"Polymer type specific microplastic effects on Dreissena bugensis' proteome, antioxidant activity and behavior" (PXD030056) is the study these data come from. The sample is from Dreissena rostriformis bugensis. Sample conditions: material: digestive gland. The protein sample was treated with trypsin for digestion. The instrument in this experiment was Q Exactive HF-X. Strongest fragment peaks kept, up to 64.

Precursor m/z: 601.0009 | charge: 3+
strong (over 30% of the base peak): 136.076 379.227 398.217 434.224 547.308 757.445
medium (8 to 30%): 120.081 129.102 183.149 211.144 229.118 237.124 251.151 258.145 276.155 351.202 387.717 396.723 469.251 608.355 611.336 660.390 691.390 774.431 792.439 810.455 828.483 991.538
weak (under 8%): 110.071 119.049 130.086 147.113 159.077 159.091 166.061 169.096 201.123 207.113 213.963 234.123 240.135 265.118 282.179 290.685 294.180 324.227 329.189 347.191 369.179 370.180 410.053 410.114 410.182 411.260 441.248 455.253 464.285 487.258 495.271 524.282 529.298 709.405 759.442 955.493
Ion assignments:
| m/z | ion |
|---|---|
| 147.113 | y1 |
| 276.155 | y2 |
| 347.191 | y3 |
| 434.224 | y4 |
| 547.308 | y5 |
| 660.390 | y6 |
| 757.445 | y7 |
| 379.227 | y7++ |
| 828.483 | y8 |
| 991.538 | y9 |
| 251.151 | b2 |
| 398.217 | b3 |
| 495.271 | b4 |
| 608.355 | b5 |
| 709.405 | b6 |
| 810.455 | b7 |
| 487.258 | b8++ |
| 129.102 | y1-H2O |
| 130.086 | y1-NH3 |
| 258.145 | y2-H2O |
| 529.298 | y5-H2O |
| 691.390 | b6-H2O |
| 792.439 | b7-H2O |
| 396.723 | b7-H2O++ |
| 955.493 | b8-H2O |
| 159.077 | int(SA) |
| 169.096 | int(AP) |
| 183.149 | int(PL-CO) |
| 201.123 | int(IS) |
| 211.144 | int(PL) |
| 237.124 | int(TY-CO) |
| 265.118 | int(TY) |
| 282.179 | int(APL) |
| 324.227 | int(PLI) |
| 411.260 | int(PLIS) |
| 611.336 | int(PLISAE) |
| 110.071 | H immonium |
| 120.081 | F immonium |
| 136.076 | Y immonium |
Top candidate: IHFPLTTYAPLISAEK, 99%
PTMs: none
Molecular formula: C86H133N19O23
Calculated mass: 1799.9822 Da
Precursor mass error: -0.7 ppm
Explained intensity: 81%
Backbone bonds with an ion: 14 of 15
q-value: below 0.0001
Neutral mass: 1799.981 Da